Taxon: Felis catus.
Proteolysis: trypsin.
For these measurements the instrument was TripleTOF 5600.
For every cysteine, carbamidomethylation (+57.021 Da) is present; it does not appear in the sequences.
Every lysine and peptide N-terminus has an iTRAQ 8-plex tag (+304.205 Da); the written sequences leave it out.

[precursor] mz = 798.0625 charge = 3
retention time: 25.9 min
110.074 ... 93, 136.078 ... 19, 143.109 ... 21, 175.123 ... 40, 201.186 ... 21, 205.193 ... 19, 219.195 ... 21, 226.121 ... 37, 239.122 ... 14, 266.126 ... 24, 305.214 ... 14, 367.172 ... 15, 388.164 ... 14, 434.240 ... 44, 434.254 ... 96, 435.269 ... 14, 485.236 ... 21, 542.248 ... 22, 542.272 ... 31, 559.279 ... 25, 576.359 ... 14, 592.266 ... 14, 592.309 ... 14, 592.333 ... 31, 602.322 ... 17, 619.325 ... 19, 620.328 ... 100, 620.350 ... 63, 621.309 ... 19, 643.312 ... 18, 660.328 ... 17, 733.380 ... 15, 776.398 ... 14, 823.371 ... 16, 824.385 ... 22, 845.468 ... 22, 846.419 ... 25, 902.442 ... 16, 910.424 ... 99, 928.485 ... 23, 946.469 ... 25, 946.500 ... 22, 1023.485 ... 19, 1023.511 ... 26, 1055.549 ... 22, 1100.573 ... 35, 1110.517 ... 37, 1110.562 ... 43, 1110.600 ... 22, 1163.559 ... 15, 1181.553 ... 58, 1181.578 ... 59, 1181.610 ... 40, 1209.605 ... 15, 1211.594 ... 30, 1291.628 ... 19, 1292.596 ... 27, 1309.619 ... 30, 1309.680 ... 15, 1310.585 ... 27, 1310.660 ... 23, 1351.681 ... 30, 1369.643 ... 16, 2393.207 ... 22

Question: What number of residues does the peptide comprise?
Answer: Number of residues: 18.

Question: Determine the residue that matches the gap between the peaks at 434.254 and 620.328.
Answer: The spacing comes out at 186.074. That corresponds to tryptophan (W), residue mass 186.079.

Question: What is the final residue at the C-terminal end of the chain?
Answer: The residue is arginine (R).

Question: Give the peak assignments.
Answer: y5 (559.279), y6 +T (660.328), y8 +SY (910.424), y9 +I (1023.511), y10 +S (1110.562), y11 +A (1181.578), y12 +Q (1309.619), b1 +E (434.254), b2 +W (620.328), b5 +PQT (946.500), b6^2+ +H (542.272), b7 +Q (1211.594), y4-NH3 (485.236), y5-NH3 (542.248), y6-NH3 (643.312), y11-H2O (1163.559), y12-H2O (1291.628), y12-NH3 (1292.596), b2-H2O (602.322), b5-H2O (928.485), b9-H2O (1351.681), b10-NH3^2+ (733.380), b11-H2O^2+ (776.398), a2 (592.333), int(HQ) (266.126), int(QTH) (367.172), imm(H) (110.074), imm(Y) (136.078), whole tag (305.214)

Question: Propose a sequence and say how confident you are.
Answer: EWPQTHQASISYTGPTER [99%]

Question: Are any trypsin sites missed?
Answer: Zero missed sites.

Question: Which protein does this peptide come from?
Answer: Acylglycerol kinase, mitochondrial (AGK, A0ABI7YVQ5), residues 243 to 260.

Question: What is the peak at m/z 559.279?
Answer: That peak, m/z 559.279, is y5: the last 5 residues (GPTER), charge 1+.